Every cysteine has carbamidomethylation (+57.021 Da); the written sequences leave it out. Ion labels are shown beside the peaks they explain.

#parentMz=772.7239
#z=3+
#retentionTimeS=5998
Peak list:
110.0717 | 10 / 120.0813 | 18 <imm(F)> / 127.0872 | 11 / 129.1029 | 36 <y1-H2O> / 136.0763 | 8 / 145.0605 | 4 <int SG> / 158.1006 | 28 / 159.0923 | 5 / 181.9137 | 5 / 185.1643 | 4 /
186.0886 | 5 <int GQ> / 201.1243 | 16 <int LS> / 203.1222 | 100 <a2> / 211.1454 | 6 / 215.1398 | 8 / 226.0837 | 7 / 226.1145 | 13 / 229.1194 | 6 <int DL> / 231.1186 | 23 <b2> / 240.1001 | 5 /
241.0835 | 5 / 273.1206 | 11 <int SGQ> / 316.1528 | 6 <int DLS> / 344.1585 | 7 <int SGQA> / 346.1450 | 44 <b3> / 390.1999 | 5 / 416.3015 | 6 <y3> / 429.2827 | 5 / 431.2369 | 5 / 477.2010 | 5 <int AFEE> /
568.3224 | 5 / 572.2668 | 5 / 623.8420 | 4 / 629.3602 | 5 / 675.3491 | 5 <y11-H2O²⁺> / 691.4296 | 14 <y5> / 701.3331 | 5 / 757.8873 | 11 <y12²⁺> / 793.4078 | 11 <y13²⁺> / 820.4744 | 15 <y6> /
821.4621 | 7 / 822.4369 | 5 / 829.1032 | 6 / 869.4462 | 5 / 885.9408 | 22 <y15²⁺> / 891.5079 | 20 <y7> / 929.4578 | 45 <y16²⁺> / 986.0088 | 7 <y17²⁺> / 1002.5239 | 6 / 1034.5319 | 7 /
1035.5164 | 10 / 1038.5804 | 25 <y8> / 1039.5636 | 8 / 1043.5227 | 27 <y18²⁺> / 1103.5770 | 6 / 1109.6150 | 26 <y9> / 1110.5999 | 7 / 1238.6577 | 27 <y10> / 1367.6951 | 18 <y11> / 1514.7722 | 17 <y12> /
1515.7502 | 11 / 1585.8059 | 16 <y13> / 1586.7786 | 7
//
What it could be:
#1 MVDLSGQAFEEAFAEFQRLK 99%
PTMs: none
Chemical formula: C104H158N26O32S
Monoisotopic mass: 2315.1256 Da
Error: +10.5 ppm
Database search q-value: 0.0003
Protein: Myomesin-1 isoform X1 (MYOM1, A0ABM5GB75)
Protein positions: 1529-1548
Taxon: Pogona vitticeps
Precursor neutral mass: 2315.150 Da
Residues the ladder does not order: M1-V2, G6-Q7, F16-Q17, R18-K20

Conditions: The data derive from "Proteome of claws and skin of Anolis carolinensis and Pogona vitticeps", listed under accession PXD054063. Species in the dataset: Anolis carolinensis and Pogona vitticeps. Recorded for this sample: material: back skin. Proteolysis: trypsin. Acquisition: HCD on Orbitrap Exploris 480.